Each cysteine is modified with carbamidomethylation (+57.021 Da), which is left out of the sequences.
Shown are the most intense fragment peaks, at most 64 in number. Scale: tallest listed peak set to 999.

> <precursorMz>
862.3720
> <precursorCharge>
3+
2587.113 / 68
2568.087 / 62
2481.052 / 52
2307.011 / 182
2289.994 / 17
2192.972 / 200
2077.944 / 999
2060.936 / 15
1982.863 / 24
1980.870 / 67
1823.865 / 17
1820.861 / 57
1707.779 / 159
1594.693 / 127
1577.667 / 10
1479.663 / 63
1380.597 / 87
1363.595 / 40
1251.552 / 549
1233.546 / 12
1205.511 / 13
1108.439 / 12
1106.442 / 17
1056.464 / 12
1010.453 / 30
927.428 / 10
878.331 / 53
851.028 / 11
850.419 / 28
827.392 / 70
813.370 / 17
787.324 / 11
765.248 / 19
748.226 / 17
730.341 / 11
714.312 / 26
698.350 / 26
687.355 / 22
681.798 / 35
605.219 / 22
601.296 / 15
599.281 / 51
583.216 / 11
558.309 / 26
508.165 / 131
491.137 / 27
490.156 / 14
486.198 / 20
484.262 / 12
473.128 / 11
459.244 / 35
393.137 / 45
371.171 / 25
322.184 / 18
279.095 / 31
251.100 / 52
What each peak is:
322.184 y2+
459.244 y3+
558.309 y4+
687.355 y5+
850.419 y6+
1010.453 y7+
1251.552 y10+
1380.597 y11+
1479.663 y12+
1594.693 y13+
1707.779 y14+
1820.861 y15+
1980.870 y16+
2077.944 y17+
2192.972 y18+
2307.011 y19+
279.095 b2+
393.137 b3+
508.165 b4+
605.219 b5+
765.248 b6+
878.331 b7+
1106.442 b9+
1205.511 b10+
1233.546 y10-H2O+
681.798 y11-H2O++
1577.667 y13-NH3+
2289.994 y19-NH3+
490.156 b4-H2O+
491.137 b4-NH3+
748.226 b6-NH3+
251.100 a2+
371.171 internal PCL
486.198 internal DPCL
599.281 internal PCLLD
698.350 internal PCLLDV
Candidate sequences:
  DYNDPCLLDVEPGSCYEVHFR (confidence 0.99)
PTMs: only the fixed ones
Molecular formula: C112H161N29O38S2
Monoisotopic mass: 2584.0999 Da
Share of listed intensity explained: 87%
Bonds covered: 16 of 20
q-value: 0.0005
Protein match: Kunitz-type protease inhibitor 4 (Spint4, Q9D263)
Precursor neutral mass: 2584.094 Da
Order not shown by the fragments: D1-Y2, P12-S14, F20-R21

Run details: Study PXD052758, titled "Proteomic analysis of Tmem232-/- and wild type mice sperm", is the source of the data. The sample under study is from Mus musculus. The protease here was trypsin. The data come from timsTOF Pro. Fragment m/z values are singly charged equivalents where a charge could be assigned, and as recorded otherwise.